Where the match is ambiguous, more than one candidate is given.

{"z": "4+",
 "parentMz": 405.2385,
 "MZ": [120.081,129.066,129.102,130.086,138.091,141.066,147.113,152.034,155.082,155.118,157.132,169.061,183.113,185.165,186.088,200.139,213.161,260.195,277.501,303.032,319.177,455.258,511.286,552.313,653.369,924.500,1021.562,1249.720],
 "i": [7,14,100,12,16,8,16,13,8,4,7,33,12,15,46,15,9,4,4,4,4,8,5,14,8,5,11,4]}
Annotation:
147.113	y1 +K
653.369	y12²⁺
200.139	b2 +KA
129.102	y1-H2O
130.086	y1-NH3
183.113	b2-NH3
Best match: KALLADLAIDHPNVK
Certainty: 60%
Precursor neutral mass: 1616.925 Da

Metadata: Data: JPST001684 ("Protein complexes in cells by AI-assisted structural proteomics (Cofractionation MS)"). Organism(s): Bacillus subtilis subsp. subtilis str. 168. Sample details: strain: 168. The enzyme used for digestion was trypsin. These spectra were measured on Q Exactive.